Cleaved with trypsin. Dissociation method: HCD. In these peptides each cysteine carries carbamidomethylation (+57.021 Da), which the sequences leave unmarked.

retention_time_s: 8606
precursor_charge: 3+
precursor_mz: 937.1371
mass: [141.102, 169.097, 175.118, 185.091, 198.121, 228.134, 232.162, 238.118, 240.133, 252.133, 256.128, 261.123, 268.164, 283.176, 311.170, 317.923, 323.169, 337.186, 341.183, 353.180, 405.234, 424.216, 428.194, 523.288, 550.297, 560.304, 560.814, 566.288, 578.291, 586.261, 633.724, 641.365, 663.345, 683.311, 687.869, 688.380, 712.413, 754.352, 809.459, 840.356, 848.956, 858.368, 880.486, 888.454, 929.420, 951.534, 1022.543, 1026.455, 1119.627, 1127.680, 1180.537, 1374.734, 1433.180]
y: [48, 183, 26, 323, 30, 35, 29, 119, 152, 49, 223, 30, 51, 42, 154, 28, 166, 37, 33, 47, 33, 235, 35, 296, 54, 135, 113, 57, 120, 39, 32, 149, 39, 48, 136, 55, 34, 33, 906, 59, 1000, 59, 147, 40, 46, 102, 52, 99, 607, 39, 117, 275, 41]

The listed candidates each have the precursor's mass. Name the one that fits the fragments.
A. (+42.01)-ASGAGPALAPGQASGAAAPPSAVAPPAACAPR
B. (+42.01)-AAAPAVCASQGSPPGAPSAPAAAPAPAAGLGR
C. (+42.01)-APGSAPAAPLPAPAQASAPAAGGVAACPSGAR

It's B: (+42.01)-AAAPAVCASQGSPPGAPSAPAAAPAPAAGLGR. Tally of matched b and y ions: 1 for A, 19 for B and 1 for C.

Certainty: 0.99
Annotated peaks: 141.102 int(AP-CO), 169.097 int(AP), 175.118 y1+, 185.091 b2+, 228.134 a3+, 238.118 b3-H2O+, 240.133 int(AAP), 252.133 int(PPG), 256.128 b3+, 268.164 int(PAV), 311.170 int(AAPA), 323.169 int(PPGA), 337.186 int(APAP), 353.180 b4+, 405.234 y9++, 424.216 b5+, 428.194 int(PAVC), 523.288 b6+, 586.261 int(PAVCAS), 641.365 y7+, 683.311 b7+, 687.869 y16++, 712.413 y8+, 754.352 b8+, 809.459 y9+, 848.956 y20++, 880.486 y10+, 951.534 y11+, 1026.455 b11+, 1119.627 y13+, 1374.734 y16+